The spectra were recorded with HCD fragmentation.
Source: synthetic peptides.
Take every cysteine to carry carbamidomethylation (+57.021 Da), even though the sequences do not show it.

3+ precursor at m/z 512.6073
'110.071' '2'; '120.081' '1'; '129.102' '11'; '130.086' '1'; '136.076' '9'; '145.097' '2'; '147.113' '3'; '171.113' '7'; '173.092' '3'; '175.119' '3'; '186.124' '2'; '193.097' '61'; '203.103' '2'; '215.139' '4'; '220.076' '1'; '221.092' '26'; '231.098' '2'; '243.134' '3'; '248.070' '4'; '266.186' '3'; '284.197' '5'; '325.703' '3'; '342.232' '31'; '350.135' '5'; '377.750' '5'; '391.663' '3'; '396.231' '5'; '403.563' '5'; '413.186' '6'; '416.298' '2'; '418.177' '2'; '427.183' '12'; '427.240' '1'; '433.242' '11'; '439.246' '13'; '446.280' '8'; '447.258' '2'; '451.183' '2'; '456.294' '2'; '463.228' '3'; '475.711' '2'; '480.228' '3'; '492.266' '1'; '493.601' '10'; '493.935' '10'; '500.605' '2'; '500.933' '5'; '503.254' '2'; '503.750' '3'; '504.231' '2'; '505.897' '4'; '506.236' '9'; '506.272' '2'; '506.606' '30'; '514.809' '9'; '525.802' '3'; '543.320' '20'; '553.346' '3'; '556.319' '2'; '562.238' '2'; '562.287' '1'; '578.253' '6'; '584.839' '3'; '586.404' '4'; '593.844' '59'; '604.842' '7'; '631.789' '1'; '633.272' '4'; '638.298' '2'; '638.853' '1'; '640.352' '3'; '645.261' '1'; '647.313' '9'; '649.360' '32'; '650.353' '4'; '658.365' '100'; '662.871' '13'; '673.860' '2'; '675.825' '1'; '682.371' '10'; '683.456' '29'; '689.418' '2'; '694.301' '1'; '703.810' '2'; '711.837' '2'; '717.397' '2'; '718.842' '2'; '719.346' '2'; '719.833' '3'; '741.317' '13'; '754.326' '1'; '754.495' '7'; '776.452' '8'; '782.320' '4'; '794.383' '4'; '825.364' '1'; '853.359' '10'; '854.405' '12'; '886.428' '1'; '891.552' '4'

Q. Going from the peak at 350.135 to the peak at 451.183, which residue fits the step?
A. The gap comes to 101.048. The residue that fits is threonine (T), residue mass 101.048.

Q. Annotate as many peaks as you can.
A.
175.119  y1
416.298  y3
586.404  y5
683.456  y6
342.232  y6^2+
754.495  y7
377.750  y7^2+
891.552  y8
446.280  y8^2+
514.809  y9^2+
543.320  y10^2+
593.844  y11^2+
396.231  y11^3+
658.365  y12^2+
439.246  y12^3+
493.601  y13^3+
221.092  b2
350.135  b3
451.183  b4
645.261  b6
782.320  b7
391.663  b7^2+
853.359  b8
427.183  b8^2+
475.711  b9^2+
584.839  y11-18^2+
649.360  y12-18^2+
418.177  b8-18^2+
193.097  a2
754.326  a7
825.364  a8
506.606  precursor-18^3+
171.113  internal-GL
203.103  internal-ET-28
231.098  internal-ET
110.071  imm(H)
136.076  imm(Y)
493.935  y13^3+ iso1

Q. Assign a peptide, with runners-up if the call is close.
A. GYETGHHAPGLKLR (0.99)